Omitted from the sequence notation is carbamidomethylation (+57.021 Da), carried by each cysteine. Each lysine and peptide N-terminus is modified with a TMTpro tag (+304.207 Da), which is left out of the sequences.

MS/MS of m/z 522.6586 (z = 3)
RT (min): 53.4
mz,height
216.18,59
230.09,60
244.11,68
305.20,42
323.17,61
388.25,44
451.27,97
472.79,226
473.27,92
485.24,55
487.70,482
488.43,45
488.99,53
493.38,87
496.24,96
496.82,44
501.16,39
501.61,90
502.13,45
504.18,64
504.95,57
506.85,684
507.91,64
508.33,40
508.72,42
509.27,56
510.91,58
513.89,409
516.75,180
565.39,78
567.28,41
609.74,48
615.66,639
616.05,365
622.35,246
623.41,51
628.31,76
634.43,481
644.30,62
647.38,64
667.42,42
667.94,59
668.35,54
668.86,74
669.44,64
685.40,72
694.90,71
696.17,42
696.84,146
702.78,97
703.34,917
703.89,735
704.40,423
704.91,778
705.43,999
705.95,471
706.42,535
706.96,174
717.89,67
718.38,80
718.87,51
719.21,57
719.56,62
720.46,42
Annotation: 451.27 is y1 | 508.33 is y2 | 565.39 is y3 | 622.35 is y4 | 472.79 is b5++ | 501.61 is b6++ | 516.75 is prec-H2O+++ | 623.41 is y4 13C
Best hit: RLQLEGGGK - 50%

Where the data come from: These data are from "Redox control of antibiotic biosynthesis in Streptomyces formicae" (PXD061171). Species: Streptomyces formicae. Conditions of this sample: material: whole-cell biomass; medium: SFM agar; time: 5 days growth. The digestion used trypsin. Mass spectrometer Orbitrap Eclipse, fragmentation CID. The fragment scans are low resolution (about ±0.5 m/z).